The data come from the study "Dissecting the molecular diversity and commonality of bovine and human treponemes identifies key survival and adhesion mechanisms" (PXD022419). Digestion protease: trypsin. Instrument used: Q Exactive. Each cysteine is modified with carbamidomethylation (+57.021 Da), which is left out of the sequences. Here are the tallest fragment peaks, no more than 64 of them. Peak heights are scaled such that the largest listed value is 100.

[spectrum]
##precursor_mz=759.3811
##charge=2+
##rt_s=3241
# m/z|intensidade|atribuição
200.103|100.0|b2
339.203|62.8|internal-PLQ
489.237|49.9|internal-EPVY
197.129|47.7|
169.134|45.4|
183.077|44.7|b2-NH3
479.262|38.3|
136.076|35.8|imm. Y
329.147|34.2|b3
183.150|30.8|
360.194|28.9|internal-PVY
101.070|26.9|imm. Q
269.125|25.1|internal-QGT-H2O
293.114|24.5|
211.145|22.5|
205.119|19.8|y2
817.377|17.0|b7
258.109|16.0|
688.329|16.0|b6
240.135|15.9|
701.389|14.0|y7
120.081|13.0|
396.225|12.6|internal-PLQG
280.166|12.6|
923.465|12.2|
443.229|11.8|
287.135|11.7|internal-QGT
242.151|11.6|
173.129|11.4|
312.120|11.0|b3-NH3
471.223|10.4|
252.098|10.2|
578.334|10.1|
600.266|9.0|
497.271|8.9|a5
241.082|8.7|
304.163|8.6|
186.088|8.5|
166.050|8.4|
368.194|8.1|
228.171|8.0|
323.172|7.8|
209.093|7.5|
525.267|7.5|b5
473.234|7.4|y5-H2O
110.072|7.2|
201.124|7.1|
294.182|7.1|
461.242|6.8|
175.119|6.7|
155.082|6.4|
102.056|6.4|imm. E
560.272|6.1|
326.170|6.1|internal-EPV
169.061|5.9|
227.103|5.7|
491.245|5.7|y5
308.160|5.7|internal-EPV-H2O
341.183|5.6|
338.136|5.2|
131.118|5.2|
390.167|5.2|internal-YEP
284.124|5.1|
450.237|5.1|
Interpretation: AQEPVYEPLQGTVS
Match confidence: very strong
Modified residues: none
Calculated mass: 1516.7409 Da
Matched intensity: 53%
Bond coverage: 7 of 13
Protein match: S-adenosyl-l-methionine hydroxide adenosyltransferase C-terminal domain-containing protein (HMPREF9195_00383, A0AA87TH62)
Location: 31-44
Measured neutral mass: 1516.748 Da
Termini: one end was not made by the enzyme
Order taken from the database: A1-Q2, P4-V5, P8-L9, Q10-T12, V13-S14